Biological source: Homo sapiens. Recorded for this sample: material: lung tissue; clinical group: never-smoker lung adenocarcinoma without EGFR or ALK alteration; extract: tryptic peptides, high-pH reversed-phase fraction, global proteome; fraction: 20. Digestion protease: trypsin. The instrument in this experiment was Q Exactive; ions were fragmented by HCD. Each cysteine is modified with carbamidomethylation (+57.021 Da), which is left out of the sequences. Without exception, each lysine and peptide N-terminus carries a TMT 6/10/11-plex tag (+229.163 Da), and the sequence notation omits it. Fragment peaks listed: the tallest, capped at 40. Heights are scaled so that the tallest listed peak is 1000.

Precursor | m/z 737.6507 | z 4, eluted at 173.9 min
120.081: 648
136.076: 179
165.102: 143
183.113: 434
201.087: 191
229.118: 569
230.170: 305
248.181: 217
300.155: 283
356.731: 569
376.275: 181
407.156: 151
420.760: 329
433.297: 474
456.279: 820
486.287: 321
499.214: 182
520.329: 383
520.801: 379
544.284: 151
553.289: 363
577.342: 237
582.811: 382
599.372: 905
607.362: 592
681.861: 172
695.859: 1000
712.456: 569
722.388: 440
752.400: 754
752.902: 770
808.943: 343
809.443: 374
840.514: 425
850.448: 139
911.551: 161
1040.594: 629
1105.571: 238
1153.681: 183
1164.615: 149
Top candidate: AGQILQAELLAVYGADPGTQDSSGK (confident, 99%)
Modified residues: only the fixed ones
Monoisotopic mass: 2946.5704 Da
Share of listed intensity explained: 46%
Bond coverage: 14 of 24
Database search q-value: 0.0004
Protein: ARF GTPase-activating protein GIT2 (GIT2, Q14161)
Stretches of unproven order: A1-Q3, L10-D16, P17-T19
Peaks accounted for:
120.081: 648 ?
136.076: 179 imm Y
165.102: 143 ?
183.113: 434 ?
201.087: 191 AE internal
229.118: 569 ?
230.170: 305 whole tag
248.181: 217 ?
300.155: 283 ?
356.731: 569 ?
376.275: 181 y1
407.156: 151 YGAD internal
420.760: 329 ?
433.297: 474 y2
456.279: 820 ?
486.287: 321 b3
499.214: 182 PGTQD internal
520.329: 383 y3
520.801: 379 ?
544.284: 151 y9-H2O++
553.289: 363 y9++
577.342: 237 ?
582.811: 382 ?
599.372: 905 b4
607.362: 592 y4
681.861: 172 ?
695.859: 1000 ?
712.456: 569 b5
722.388: 440 y5
752.400: 754 ?
752.902: 770 ?
808.943: 343 ?
809.443: 374 ?
840.514: 425 b6
850.448: 139 y6
911.551: 161 b7
1040.594: 629 b8
1105.571: 238 y9
1153.681: 183 b9
1164.615: 149 ?